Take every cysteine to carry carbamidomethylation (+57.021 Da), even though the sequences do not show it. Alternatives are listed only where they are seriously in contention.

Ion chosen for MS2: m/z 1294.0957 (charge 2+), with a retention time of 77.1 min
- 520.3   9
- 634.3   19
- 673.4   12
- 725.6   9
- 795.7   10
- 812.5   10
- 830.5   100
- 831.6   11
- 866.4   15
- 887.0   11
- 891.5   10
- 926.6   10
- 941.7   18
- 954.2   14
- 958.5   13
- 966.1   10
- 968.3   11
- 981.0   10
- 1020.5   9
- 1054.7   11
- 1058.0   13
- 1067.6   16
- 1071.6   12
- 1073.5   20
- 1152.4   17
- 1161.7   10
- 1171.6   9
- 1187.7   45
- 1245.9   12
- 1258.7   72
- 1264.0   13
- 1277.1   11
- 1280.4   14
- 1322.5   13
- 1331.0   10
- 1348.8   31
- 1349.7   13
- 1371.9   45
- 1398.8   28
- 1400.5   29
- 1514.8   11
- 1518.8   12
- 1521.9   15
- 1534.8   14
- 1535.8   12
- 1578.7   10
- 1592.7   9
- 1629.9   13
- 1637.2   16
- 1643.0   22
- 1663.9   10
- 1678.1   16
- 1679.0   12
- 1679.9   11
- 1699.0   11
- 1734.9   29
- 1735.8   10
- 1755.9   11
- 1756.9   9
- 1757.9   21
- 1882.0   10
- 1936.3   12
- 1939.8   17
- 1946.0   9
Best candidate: FDGGISEFAEYLANDQPVNDVMR (99%)
Modified residues: none
Elemental formula: C113H167N29O39S
Calculated mass: 2586.1697 Da
Mass error: +2.8 ppm
Matched intensity: 44%
Bonds covered: 12 of 22
Neutral mass: 2586.177 Da
Residues whose order the peaks leave open: F1-E7, P17-V18, D20-R23
Fragment annotation: y4 (520.3) | y5 (634.3) | y7-H2O (812.5) | y7 (830.5) | y7 iso1 (831.6) | y8 (958.5) | y9 (1073.5) | y10 (1187.7) | y11 (1258.7) | y12 (1371.9) | b14 (1514.8) | y13 (1534.8) | y13 iso1 (1535.8) | b15 (1629.9) | y14 (1663.9) | y15 (1734.9) | y15 iso1 (1735.8) | b16 (1757.9) | y16 (1882.0)

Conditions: Organism(s): Cutibacterium granulosum DSM 20700. Digestion enzyme: trypsin. Acquired on Orbitrap Fusion Lumos with CID. Fragment masses are of low resolution, good to about 0.5 m/z.